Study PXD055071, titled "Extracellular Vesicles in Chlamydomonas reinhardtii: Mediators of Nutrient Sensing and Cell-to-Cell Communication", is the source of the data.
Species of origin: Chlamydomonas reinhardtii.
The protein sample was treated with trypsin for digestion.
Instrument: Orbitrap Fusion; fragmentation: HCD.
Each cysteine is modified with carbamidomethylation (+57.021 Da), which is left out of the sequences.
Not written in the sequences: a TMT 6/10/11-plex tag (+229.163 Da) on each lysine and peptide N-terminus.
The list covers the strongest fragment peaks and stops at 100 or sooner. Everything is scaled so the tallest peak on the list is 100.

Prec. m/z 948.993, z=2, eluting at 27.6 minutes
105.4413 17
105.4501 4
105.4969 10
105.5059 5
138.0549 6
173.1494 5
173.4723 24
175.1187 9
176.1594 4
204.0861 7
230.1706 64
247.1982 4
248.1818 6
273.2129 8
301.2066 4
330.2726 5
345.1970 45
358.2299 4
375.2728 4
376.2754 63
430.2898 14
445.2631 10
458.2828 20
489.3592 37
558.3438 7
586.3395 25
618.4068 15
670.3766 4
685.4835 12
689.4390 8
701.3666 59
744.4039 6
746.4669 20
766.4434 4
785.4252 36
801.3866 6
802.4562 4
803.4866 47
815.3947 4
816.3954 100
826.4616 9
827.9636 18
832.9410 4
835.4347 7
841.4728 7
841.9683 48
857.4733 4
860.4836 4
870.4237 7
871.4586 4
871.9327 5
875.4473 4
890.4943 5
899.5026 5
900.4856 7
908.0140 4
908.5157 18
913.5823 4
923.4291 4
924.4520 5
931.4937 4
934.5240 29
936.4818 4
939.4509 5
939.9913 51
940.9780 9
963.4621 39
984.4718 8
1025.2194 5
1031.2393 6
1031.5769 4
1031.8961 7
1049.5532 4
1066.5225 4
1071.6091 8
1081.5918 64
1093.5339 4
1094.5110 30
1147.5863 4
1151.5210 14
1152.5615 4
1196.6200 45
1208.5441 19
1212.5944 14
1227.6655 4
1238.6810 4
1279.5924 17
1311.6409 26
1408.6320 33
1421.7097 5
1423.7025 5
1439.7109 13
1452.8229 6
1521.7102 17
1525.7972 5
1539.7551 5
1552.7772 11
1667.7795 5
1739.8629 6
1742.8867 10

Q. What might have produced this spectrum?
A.
1. DLQDDFMGGAEIK, probability 0.99

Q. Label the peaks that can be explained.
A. y(1) +K = 376.2754, y(2) +I = 489.3592, y(3) +E = 618.4068, y(4) +A = 689.4390, y(5) +G = 746.4669, y(6) +G = 803.4866, y(7) +M = 934.5240, y(8) +F = 1081.5918, y(9) +D = 1196.6200, y(10) +D = 1311.6409, y(11) +Q = 1439.7109, y(12) +L = 1552.7772, b(1) +D = 345.1970, b(2) +L = 458.2828, b(3) +Q = 586.3395, b(4) +D = 701.3666, b(5) +D = 816.3954, b(6) +F = 963.4621, b(7) +M = 1094.5110, b(8) +G = 1151.5210, b(9) +G = 1208.5441, b(10) +A = 1279.5924, b(11) +E = 1408.6320, b(12) +I = 1521.7102, y(11)-H2O = 1421.7097, a(2) = 430.2898, a(3) = 558.3438, precursor-H2O++ = 939.9913, intact tag = 230.1706

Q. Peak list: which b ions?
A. b1, b2, b3, b4, b5, b6, b7, b8, b9, b10, b11 and b12.

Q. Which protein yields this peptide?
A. Elongation factor Tu, chloroplastic (CHLRE_12g516200v5, A8JHX9), residues 546 to 558.

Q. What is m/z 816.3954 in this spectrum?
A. Peak at m/z 816.3954, assigned b(5): the first 5 residues (DLQDD), charge 1+.

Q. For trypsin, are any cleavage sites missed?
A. No, none.